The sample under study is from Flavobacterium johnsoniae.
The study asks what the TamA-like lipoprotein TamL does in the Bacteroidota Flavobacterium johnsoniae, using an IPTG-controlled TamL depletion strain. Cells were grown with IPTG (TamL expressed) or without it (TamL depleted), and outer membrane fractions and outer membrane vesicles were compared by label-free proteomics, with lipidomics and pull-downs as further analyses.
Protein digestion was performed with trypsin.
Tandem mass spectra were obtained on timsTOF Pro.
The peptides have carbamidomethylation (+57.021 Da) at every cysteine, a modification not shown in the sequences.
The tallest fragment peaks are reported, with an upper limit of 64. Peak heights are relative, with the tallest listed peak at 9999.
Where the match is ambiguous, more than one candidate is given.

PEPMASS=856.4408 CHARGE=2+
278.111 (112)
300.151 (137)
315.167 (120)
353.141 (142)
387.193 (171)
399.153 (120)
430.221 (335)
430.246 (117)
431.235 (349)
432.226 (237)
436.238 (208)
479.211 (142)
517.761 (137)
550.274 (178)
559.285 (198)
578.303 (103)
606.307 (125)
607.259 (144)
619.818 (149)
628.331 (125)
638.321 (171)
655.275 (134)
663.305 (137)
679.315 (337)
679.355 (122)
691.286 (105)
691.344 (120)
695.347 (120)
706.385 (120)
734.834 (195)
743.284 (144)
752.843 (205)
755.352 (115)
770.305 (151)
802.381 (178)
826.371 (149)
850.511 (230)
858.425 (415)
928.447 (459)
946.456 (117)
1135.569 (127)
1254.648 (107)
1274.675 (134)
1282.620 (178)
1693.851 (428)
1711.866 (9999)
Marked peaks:
mz,ion
430.221,y4
387.193,b3 +ERT
436.238,b8++
517.761,b9++ +Y
1135.569,b10 +T
1282.620,b11 +F
315.167,y3-H2O
559.285,y5-H2O
Best candidate: ERTVLGNTYTFPDAK
Confidence in the match: 0.90
Explained intensity: 8% | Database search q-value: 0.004 | From protein: Outer membrane protein beta-barrel domain-containing protein (Fjoh_2314, A5FHH3) | Species: Flavobacterium johnsoniae